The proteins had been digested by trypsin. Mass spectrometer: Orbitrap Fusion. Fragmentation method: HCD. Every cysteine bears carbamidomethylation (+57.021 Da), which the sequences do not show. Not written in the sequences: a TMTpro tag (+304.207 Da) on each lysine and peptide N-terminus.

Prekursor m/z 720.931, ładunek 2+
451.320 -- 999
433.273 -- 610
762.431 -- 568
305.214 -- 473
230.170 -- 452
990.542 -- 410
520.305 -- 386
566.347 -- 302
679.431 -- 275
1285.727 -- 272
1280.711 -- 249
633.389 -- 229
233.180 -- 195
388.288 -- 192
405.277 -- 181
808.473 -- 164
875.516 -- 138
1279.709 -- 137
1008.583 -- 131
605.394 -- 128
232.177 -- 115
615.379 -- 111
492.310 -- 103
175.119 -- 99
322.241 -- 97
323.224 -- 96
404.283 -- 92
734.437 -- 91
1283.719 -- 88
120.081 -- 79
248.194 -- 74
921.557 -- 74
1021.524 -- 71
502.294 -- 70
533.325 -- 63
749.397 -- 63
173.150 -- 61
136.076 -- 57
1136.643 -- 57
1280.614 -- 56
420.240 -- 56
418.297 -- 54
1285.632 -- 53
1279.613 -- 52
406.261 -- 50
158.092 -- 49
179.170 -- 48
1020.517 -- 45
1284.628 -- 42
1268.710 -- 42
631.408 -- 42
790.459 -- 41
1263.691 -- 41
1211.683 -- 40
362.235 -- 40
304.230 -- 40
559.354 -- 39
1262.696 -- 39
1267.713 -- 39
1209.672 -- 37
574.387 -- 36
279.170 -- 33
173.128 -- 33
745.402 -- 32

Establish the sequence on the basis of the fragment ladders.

The 2+ precursor ion, m/z 720.931, has neutral mass 1439.847 Da.

For the y series, read from the C-terminus and start from water plus a proton (19.018):
y1 451.320: +432.302 = K(+304.21)
y2 566.347: +115.027 = D
y3 679.431: +113.084 = L/I
y4 808.473: +129.042 = E
y5 921.557: +113.084 = L/I
y6 1008.583: +87.026 = S
Interval from the last y ion to the full peptide (MH+): 432.27 = a gap consistent with Q, or A + G, after taking off the terminal +304.21

b series, N-terminal end first, starting from the mass of a proton (1.007):
b 433.273: +432.266 = a gap consistent with Q, or A + G, after taking off the terminal +304.21
b 520.305: +87.032 = S
b 633.389: +113.084 = L/I
b 762.431: +129.042 = E
b 875.516: +113.085 = L/I
b 990.542: +115.026 = D
Last b -> MH+ - H2O (whole peptide): 432.30 = K(+304.21)

Partial sequence: [432.266]SLELDK. L stands for leucine or isoleucine, which have the same mass.

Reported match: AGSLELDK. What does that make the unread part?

432.266: (+304.21)-AG, 432.266 by calculation
The whole peptide comes to 1439.848 Da, against 1439.847 measured.

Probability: 95%
What each peak is: y1 451.320; y2 566.347; y3 679.431; y4 808.473; y5 921.557; y6 1008.583; b2 433.273; b3 520.305; b4 633.389; b5 762.431; b6 875.516; b7 990.542; y4-18 790.459; b3-18 502.294; b4-18 615.379; a2 405.277; a3 492.310; a4 605.394; a5 734.437; whole tag 305.214